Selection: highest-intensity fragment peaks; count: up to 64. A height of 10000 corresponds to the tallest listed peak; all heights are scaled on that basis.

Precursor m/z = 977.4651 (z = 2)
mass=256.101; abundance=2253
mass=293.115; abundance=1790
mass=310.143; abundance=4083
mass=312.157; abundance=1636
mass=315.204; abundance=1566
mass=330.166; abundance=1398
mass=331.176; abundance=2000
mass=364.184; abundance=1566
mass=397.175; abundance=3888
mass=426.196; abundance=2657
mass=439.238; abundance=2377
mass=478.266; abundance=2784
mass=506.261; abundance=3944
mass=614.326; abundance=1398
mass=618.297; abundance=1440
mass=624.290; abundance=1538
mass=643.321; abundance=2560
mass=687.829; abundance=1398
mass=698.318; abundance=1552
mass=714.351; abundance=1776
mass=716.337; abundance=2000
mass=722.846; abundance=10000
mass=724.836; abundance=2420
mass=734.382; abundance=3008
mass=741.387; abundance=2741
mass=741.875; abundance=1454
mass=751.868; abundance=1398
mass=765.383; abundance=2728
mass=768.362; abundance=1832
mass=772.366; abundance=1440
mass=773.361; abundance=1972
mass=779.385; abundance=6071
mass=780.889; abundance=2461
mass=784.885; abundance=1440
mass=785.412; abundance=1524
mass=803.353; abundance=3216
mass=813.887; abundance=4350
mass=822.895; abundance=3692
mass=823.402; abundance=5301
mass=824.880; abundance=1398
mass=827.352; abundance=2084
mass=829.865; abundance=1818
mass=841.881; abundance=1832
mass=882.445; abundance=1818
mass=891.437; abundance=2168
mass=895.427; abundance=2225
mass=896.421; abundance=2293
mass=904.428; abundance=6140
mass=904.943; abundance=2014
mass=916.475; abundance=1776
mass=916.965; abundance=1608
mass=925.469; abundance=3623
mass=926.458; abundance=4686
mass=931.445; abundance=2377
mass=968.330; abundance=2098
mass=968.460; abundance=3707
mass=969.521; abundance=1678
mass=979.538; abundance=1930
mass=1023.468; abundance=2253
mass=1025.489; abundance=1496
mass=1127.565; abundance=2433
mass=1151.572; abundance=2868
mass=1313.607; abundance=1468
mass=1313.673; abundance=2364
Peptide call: IASAYHC[Carbamidomethyl]KPVEGMISYQ
ID confidence: secure, 99%
PTMs: carbamidomethylation on C7 | Molecular formula: C86H132N22O26S2 | Calculated mass: 1952.9125 Da | Precursor mass error: +1.6 ppm | Share of listed intensity explained: 53% | Cleavages seen: 12 of 16 | Neutral mass: 1952.916 Da
What each peak is:
b13^2 722.85
b16^2 904.43
b14^2 779.39
b15^2 iso1 823.40
b15-H2O^2 813.89
y2 310.14
b5 506.26
y3 397.18
parent-H2O^2 968.46
b15^2 822.90
b7 803.35
y10 1151.57
a5 478.27
b6 643.32
b10 1127.57
y12^2 724.84
b8 931.45
y9 1023.47
b16-H2O^2 895.43
y7 827.35
y12-NH3^2 716.34
y14^2 841.88
y2-NH3 293.12
internal-ISY 364.18
y6 698.32
b12 1313.61

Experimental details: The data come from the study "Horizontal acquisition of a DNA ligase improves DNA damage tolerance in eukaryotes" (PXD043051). The sample derives from Adineta vaga. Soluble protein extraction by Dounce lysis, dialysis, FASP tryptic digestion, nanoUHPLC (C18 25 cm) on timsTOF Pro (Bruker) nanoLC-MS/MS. The proteins underwent trypsin digestion. The experiment used timsTOF Pro as its mass spectrometer.